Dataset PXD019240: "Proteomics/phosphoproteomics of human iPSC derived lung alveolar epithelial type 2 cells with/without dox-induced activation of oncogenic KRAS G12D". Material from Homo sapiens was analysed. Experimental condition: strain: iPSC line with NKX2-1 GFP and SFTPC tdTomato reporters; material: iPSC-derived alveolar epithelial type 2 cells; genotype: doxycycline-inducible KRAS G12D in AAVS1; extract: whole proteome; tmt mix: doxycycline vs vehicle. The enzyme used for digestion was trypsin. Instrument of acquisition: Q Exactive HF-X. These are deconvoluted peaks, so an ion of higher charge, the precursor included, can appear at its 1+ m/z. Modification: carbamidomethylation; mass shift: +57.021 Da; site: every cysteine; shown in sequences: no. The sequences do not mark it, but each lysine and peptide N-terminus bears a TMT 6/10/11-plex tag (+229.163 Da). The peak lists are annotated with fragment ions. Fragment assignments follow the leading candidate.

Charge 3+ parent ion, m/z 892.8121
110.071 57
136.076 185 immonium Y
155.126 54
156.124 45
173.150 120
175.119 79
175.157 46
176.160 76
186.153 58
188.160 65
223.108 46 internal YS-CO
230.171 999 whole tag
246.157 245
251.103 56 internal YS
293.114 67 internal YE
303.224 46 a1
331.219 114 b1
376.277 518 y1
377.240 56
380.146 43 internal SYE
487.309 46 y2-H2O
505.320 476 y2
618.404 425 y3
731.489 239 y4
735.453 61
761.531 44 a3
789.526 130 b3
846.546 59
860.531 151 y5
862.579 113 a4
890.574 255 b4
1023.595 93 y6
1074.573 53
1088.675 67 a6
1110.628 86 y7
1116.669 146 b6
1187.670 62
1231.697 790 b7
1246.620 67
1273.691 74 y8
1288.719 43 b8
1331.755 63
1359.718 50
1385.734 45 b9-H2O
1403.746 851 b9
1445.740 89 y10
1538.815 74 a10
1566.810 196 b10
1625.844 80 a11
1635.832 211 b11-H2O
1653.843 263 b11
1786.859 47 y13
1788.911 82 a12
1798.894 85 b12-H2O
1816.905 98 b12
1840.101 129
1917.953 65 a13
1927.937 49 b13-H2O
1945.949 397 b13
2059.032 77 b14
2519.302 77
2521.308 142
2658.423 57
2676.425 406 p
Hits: {"TTKTPEDGDYSYEIIEK": 0.99}
PTMs: only the fixed ones; Formula: C111[13C]12H193N22[15N]3O40; Matched intensity: 83%; Bonds covered: 14 of 16; Taxon: Homo sapiens; Order not fixed by the main ion series: T2-K3, P5-E6